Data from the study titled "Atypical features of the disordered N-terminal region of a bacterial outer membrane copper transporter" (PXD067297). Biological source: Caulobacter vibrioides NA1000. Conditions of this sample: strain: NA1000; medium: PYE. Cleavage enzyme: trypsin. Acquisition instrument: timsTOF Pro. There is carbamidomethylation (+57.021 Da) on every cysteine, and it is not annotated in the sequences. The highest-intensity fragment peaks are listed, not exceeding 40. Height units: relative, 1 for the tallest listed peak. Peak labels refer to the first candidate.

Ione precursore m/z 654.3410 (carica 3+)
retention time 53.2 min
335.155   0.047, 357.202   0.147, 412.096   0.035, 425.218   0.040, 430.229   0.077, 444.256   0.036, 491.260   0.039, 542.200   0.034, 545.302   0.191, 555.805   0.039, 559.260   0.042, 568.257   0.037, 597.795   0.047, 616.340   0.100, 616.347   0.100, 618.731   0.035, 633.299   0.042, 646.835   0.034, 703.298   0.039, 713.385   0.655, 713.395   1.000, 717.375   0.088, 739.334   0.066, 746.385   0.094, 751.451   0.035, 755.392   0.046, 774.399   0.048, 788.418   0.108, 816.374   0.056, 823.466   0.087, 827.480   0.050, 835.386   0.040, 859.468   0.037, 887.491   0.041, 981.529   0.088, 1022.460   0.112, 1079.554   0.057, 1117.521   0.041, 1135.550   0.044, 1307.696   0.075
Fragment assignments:
444.26	y_4
545.30	y_5
616.34	y_6
713.40	y_7
357.20	y_7 2+
703.30	b_7
1022.46	b_10
1135.55	b_11
1117.52	b_11-H2O
Rank 1: STSSPWGAFTLIPATTAPR 0.90
Calculated mass: 1960.0054 Da
Share of listed intensity explained: 42%
Bond coverage: 7 of 18
Protein's organism: Caulobacter vibrioides
Neutral mass: 1960.001 Da